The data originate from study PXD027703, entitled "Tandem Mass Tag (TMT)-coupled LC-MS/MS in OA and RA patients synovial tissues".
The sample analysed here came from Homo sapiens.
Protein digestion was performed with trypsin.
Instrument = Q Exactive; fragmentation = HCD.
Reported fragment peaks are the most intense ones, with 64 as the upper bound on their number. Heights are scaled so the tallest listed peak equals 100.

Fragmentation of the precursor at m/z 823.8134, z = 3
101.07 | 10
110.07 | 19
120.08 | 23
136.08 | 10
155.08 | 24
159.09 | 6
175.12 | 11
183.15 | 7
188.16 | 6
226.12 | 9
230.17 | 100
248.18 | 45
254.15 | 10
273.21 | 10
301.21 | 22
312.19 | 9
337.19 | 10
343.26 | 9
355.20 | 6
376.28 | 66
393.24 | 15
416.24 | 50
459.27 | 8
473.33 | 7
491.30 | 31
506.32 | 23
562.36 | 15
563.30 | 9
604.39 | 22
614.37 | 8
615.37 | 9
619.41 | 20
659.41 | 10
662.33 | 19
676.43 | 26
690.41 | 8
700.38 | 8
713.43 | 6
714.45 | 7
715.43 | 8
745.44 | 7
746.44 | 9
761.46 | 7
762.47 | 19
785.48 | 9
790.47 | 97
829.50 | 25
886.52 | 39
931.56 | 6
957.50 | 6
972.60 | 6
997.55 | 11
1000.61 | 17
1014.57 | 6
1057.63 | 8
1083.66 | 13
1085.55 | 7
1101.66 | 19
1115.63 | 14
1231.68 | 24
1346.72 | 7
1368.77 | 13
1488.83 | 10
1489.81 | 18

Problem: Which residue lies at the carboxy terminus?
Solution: K (lysine).

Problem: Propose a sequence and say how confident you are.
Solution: [+229.1629]-YILGNPLTPGVTQGPQIDK[+229.1629] 0.99

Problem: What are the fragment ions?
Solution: tag ion 230.17, b(5) 790.47, y(1) 376.28, y(6) 886.52, y(2) 491.30, b(4) 676.43, y(5) 829.50, internal-PG 155.08, b(2) 506.32, y(3) 604.39, b(3) 619.41, b(8) 1101.66, a(5) 762.47, b(7) 1000.61, b(1) 393.24, y(8) 1115.63, y(11) 1368.77, y(7)-NH3 997.55, internal-PGV 254.15, imm(Q) 101.07, imm(Y) 136.08, internal-PQ 226.12, internal-PLT 312.19, internal-TPGV 355.20

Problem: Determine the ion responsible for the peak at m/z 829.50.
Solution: The identity of the m/z 829.50 peak is y(5): the last 5 residues (PQIDK), charge 1+.

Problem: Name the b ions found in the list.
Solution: b1, b2, b3, b4, b5, b7 and b8.

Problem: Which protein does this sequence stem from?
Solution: Aldehyde dehydrogenase 1A1 (ALDH1A1, P00352), residues 330 to 348.